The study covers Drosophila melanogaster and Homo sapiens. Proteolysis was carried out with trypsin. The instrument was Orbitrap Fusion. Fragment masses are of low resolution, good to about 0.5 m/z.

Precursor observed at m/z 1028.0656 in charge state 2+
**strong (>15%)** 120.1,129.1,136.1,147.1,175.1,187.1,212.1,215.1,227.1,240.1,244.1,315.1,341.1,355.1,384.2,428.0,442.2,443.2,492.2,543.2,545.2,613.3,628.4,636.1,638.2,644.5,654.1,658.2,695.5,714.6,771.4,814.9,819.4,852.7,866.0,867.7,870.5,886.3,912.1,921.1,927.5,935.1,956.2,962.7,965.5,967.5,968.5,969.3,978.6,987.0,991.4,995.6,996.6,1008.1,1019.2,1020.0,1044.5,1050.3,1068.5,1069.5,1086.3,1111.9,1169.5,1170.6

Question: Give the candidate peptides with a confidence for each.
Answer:
#1 TITGFQTHTTPVLLAIGER - secure

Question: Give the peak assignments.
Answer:
175.1  y1
545.2  y5
658.2  y6
771.4  y7
870.5  y8
967.5  y9
1068.5  y10
1169.5  y11
654.1  y12 2+
921.1  y17 2+
215.1  b2
886.3  b8
355.1  b4-H2O
187.1  a2
492.2  a5
1019.2  precursor-H2O 2+
120.1  imm. F
968.5  y9 isotope
1170.6  y11 isotope